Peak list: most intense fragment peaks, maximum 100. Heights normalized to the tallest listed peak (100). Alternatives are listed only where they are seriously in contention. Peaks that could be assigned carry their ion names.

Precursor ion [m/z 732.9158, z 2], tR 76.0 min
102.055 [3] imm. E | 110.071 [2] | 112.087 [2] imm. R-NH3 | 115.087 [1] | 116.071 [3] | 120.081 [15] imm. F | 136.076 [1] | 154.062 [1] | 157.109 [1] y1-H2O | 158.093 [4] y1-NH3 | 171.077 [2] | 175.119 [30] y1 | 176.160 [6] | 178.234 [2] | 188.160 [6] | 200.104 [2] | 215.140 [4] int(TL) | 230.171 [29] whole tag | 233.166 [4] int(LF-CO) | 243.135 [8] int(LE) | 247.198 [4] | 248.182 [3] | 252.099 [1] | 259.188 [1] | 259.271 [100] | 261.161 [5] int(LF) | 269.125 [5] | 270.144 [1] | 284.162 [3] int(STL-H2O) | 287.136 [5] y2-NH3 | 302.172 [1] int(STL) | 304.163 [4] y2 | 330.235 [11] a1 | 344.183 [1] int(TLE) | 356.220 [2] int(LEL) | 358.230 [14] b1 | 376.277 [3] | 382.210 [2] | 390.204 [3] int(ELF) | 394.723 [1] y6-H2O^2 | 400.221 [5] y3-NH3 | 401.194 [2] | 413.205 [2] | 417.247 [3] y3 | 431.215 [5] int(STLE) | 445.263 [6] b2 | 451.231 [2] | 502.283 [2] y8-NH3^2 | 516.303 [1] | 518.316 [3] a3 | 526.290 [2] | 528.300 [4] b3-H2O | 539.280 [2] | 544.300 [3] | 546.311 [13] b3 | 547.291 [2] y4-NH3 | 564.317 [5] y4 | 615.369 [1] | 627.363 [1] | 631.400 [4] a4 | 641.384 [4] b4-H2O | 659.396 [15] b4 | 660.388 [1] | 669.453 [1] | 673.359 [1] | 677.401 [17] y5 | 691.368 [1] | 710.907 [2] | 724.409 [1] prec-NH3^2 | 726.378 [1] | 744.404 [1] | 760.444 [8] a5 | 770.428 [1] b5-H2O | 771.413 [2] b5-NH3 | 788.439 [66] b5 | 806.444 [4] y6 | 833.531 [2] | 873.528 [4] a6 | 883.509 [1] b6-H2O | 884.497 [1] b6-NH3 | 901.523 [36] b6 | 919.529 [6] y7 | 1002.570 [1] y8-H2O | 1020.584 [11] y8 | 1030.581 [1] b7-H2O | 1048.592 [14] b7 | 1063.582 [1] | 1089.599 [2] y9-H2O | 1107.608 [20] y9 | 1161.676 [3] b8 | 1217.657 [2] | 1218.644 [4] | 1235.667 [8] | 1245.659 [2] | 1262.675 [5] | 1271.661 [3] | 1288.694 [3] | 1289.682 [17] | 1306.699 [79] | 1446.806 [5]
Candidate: (tmt)-QSTLELFLER
Probability: 99%
Mods: a TMT 6/10/11-plex tag on the N-terminus
Formula: C63[13C]4H110N15[15N]O20
Mass error: -1.1 ppm
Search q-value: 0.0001
Source protein: Probable ATP-dependent helicase YpvA (ypvA, P50831)
Protein positions: 276-285
Precursor neutral mass: 1463.817 Da
Stretches of unproven order: none

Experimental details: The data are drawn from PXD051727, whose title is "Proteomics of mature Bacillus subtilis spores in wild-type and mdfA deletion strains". Sample: Bacillus subtilis PY79. Recorded for this sample: strain: PY79; material: mature spores; extract: high pH reversed-phase peptide fraction; fraction: 4. The proteins underwent trypsin digestion. Note that the instrument was Orbitrap Fusion.